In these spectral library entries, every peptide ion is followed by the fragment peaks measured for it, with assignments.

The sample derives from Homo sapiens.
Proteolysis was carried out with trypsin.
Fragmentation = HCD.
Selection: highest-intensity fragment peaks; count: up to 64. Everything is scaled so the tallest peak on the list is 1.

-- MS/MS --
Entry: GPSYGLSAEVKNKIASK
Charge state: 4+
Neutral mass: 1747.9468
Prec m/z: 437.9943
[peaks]
120.082,0.05;
127.087,0.46 <a2>;
129.103,0.34 <y1-H2O>;
130.087,0.04 <y1-NH3>;
131.082,0.15 <int SA-CO>;
136.076,0.32 <immonium Y>;
143.119,0.28 <int GL-CO>;
147.113,0.14 <y1>;
155.082,0.39 <b2>;
159.077,0.16 <int SA>;
171.113,0.06 <int GL>;
178.087,0.04;
201.087,0.04 <int AE>;
201.124,0.05 <y4-NH3++>;
216.134,0.05 <y2-H2O>;
221.092,0.05 <int YG>;
223.109,0.93 <int SY-CO>;
224.108,0.06;
228.172,0.05 <int VK>;
234.145,0.23 <y2>;
242.114,0.11 <b3>;
251.103,0.14 <int SY>;
253.142,0.18;
288.120,0.16 <int SAE>;
305.183,0.39 <y3>;
308.125,0.09 <int SYG>;
359.171,0.04;
363.221,0.05 <y10+++>;
377.183,0.04 <a4>;
392.233,0.11 <y11+++>;
392.568,0.12 <y11+++ 13C>;
394.754,0.06 <y7++>;
405.179,0.09 <b4>;
416.194,0.05;
418.268,0.14 <y4>;
423.739,0.11 <y16++++>;
423.991,0.13 <y16++++ 13C>;
435.220,0.15;
444.192,0.19 <b5-H2O>;
444.288,0.30 <y8++>;
462.201,0.06 <b5>;
499.806,0.26 <y9-H2O++>;
508.810,0.24 <y9++>;
534.290,0.12;
535.816,0.04 <y10-NH3++>;
544.330,0.42 <y10++>;
546.363,0.05 <y5>;
557.272,0.08 <b6-H2O>;
578.840,0.11 <y11-H2O++>;
587.843,0.85 <y11++>;
605.325,0.15;
632.362,0.04;
644.394,0.17 <y12++>;
660.406,0.19 <y6>;
663.893,0.13 <y13-H2O++>;
664.392,0.16 <y13-NH3++>;
672.897,1.00 <y13++>;
704.400,0.05;
754.441,0.07;
788.502,0.20 <y7>;
870.506,0.04;
887.563,0.11 <y8>;
941.548,0.04;
1016.618,0.04 <y9>
Confidence in the match: 0.99

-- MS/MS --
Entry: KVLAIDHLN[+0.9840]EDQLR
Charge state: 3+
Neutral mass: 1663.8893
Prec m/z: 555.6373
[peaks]
110.071,0.70 <immonium H>;
113.480,0.04;
120.081,0.07;
129.102,1.00;
136.076,0.11;
141.103,0.04;
143.118,0.11;
147.113,0.04;
155.118,0.04;
157.134,0.07 <int LA-CO>;
158.093,0.07 <y1-NH3>;
163.673,0.04;
166.062,0.06;
175.119,0.23 <y1>;
183.149,0.15;
185.129,0.10 <int LA>;
185.165,0.10 <int VL-CO>;
186.558,0.04;
199.181,0.08;
200.176,0.07 <a2>;
210.161,0.04 <b2-H2O>;
211.145,0.04 <b2-NH3>;
213.161,0.11 <int VL>;
225.099,0.06 <int DH-CO>;
228.172,0.06 <b2>;
246.182,0.05;
253.094,0.07 <int DH>;
284.198,0.10 <int VLA>;
288.204,0.10 <y2>;
330.250,0.04;
337.477,0.04;
338.994,0.04;
366.177,0.13 <int IDH>;
409.221,0.04;
416.261,0.23 <y3>;
438.879,0.04;
531.289,0.07 <y4>;
540.363,0.05;
540.933,0.04;
550.302,0.07;
581.342,0.07;
614.962,0.04;
640.407,0.07 <b6>;
649.369,0.04;
660.331,0.14 <y5>;
676.596,0.04;
714.356,0.07;
732.253,0.04;
753.483,0.04;
763.452,0.04;
775.357,0.39 <y6>;
871.129,0.05;
883.404,0.06;
888.440,0.29 <y7>;
1025.502,0.15 <y8>;
1066.477,0.05;
1140.531,0.15 <y9>;
1177.917,0.05;
1211.161,0.04;
1234.475,0.05;
1558.682,0.04;
1571.793,0.04;
1583.885,0.04;
1629.028,0.04
Confidence in the match: 0.99

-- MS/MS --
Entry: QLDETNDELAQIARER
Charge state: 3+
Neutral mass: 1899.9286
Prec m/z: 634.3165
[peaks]
101.060,0.09;
102.055,0.20 <immonium E>;
113.060,0.09;
115.075,0.10;
119.049,0.25;
120.080,0.07;
123.080,0.17;
127.076,0.08;
129.065,0.07;
129.102,0.23;
131.070,0.09;
136.076,0.54;
159.081,0.09;
169.086,0.17;
175.118,0.18 <y1>;
178.053,0.09;
185.164,0.09;
196.144,0.42;
197.129,0.33;
210.025,0.17;
214.154,0.33 <a2>;
215.103,0.08;
217.081,0.09;
225.123,0.16 <b2-NH3>;
245.077,0.23;
249.112,0.17;
257.137,0.08;
267.123,0.09;
296.162,0.07;
299.146,0.06;
307.114,0.28;
329.156,0.89;
340.149,0.07 <b3-NH3>;
349.125,0.06;
351.103,0.06;
351.140,0.36;
351.177,0.15;
380.227,0.10;
422.241,0.08 <y7++>;
478.784,0.20 <y8++>;
530.305,0.07;
534.297,0.07 <y9-H2O++>;
543.307,0.51 <y9++>;
563.319,0.07;
586.260,1.00;
600.822,0.18 <y10++>;
626.243,0.07;
628.311,0.49 <parent-H2O+++>;
657.385,0.08;
657.839,0.43 <y11++>;
676.397,0.07;
707.907,0.15;
708.366,0.57 <y12++>;
733.312,0.06;
743.426,0.16;
743.917,0.08;
764.390,0.15;
764.880,0.06;
772.880,0.22 <y13++>;
773.384,0.23 <y13++ 13C>;
793.942,0.35;
830.399,0.71 <y14++>;
846.385,0.07;
892.464,0.09
Confidence in the match: 0.99